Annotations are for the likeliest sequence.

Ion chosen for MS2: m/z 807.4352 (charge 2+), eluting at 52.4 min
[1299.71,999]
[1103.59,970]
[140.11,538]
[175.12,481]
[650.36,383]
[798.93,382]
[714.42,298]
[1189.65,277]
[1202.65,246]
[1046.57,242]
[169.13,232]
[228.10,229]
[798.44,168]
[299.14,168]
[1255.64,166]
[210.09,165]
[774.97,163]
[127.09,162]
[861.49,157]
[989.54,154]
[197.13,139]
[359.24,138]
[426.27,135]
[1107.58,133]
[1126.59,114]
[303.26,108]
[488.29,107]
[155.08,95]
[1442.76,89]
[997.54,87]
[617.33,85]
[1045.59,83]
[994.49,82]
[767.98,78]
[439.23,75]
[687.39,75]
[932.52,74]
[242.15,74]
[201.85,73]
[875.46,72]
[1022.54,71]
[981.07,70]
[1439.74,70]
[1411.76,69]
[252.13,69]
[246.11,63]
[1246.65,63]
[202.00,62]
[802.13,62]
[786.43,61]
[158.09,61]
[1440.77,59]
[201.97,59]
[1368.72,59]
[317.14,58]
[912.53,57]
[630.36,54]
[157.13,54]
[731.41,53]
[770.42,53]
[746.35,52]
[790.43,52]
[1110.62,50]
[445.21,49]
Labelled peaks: 175.12 [y1 +R], 359.24 [y3 +LA], 488.29 [y4 +E], 617.33 [y5 +E], 994.49 [y8 +FTE], 1107.58 [y9 +L], 155.08 [b2 +GP], 252.13 [b3 +P], 997.54 [b9], 1126.59 [b10 +E], 1255.64 [b11 +E], 1368.72 [b12 +L], 1439.74 [b13 +A], 158.09 [y1-NH3], 1246.65 [y10-NH3], 1442.76 [y12-NH3], 770.42 [y13-NH3^2], 127.09 [a2], 1411.76 [a13], 798.44 [prec-H2O^2], 798.93 [prec-NH3^2]
Assignment: GPPVRLFTEEELAR 99%
Elemental formula: C72H116N20O22 | Monoisotopic mass: 1612.8573 Da | Precursor error: -0.9 ppm | Intensity explained: 28% | Bond coverage: 9 of 13 | Source protein: Neudesin (NENF, Q9UMX5) | Protein positions: 41-54 | Precursor neutral mass: 1612.856 Da | Order not shown by the fragments: G1-P2, V4-R5, F7-E9

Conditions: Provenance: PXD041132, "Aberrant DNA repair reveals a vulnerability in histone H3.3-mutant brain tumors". The sample was sourced from Homo sapiens. Experimental condition: strain: U2OS; material: cells (histone gel bands from total extract). Protein digestion was performed with trypsin. Recorded with HCD fragmentation (instrument: Q Exactive HF).